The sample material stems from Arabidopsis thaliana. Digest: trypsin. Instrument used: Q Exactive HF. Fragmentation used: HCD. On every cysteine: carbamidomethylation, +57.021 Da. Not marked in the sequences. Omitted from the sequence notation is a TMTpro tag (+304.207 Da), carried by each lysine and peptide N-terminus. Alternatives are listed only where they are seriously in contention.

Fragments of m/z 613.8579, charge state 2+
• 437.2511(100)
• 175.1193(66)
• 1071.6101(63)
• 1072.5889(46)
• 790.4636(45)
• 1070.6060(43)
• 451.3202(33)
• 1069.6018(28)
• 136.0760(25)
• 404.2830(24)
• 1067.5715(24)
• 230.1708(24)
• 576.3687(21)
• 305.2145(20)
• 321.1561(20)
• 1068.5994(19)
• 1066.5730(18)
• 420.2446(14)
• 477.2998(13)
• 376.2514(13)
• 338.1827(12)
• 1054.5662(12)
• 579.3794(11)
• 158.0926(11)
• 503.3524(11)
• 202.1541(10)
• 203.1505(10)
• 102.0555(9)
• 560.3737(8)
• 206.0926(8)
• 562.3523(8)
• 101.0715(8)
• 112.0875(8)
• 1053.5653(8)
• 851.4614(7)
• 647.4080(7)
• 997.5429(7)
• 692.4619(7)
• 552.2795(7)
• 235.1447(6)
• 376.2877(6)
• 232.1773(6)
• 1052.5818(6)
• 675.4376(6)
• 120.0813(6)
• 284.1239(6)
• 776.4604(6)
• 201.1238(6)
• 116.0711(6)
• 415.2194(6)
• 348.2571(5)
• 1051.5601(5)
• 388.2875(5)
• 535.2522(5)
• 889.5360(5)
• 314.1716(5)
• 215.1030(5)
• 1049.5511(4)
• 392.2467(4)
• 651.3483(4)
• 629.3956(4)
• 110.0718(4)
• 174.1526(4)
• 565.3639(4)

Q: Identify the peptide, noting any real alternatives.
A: ATVVDVYR
How sure: 0.99
Runners-up: n/a

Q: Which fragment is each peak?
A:
imm(R-NH3) 112.0875
imm(Y) 136.0760
y1-NH3 158.0926
y1 175.1193
intact tag 305.2145
internal-VVD 314.1716
y2-NH3 321.1561
y2 338.1827
a1 348.2571
b1 376.2514
internal-TVVD 415.2194
y3 437.2511
b2 477.2998
y4-NH3 535.2522
y4 552.2795
b3 576.3687
y5 651.3483
b4 675.4376
b5 790.4636
y7 851.4614
b6 889.5360

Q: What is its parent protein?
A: Nicalin (At3g44330, A0A654FDL4), residues 39 to 46 (other genes whose proteins hold it: 3).